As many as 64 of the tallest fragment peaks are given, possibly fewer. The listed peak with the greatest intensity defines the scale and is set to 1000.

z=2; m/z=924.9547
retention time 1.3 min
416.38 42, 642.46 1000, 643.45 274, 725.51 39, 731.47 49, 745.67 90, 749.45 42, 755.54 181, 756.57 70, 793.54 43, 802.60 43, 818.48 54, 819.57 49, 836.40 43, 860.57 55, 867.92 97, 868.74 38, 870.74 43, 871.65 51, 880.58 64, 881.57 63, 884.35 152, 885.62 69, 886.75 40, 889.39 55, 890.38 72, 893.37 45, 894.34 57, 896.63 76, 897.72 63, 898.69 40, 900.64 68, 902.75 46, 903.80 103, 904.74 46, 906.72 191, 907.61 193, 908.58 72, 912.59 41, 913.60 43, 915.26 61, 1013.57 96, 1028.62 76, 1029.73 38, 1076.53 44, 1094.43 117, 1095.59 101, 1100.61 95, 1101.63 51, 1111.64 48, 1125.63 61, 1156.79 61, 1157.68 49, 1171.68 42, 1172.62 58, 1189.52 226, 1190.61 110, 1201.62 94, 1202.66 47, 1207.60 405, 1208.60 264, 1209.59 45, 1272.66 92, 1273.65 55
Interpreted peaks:
642.46	y5
1207.60	b11
643.45	y5 isotope
1208.60	b11 isotope
1189.52	b11-H2O
755.54	y6
884.35	y7
1094.43	b10
1190.61	b11-H2O isotope
1095.59	b10 isotope
1013.57	y8
1100.61	y9
1201.62	y10
1272.66	y11
756.57	y6 isotope
1273.65	y11 isotope
818.48	b8-H2O
1101.63	y9 isotope
731.47	b7-H2O
1202.66	y10 isotope
1076.53	b10-H2O
836.40	b8
416.38	y3
749.45	b7
Sequence: GSWFVATSEELPELQR
Certainty: confident
Modified residues: none | Chemical formula: C83H125N21O27 | Intensity explained: 59% | Stretches of unproven order: G1-V5, P12-E13, L14-R16

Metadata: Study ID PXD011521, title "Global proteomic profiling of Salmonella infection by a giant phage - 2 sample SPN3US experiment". The study profiles the proteome of Salmonella enterica serovar Typhimurium cells infected with the giant phage SPN3US. It compares them with an uninfected culture at 20 minutes post infection. Each sample's gel lane was cut into six slices that were analysed separately. Digested with trypsin. Data were collected on LTQ Orbitrap Velos. Fragment tolerance: 0.5 m/z.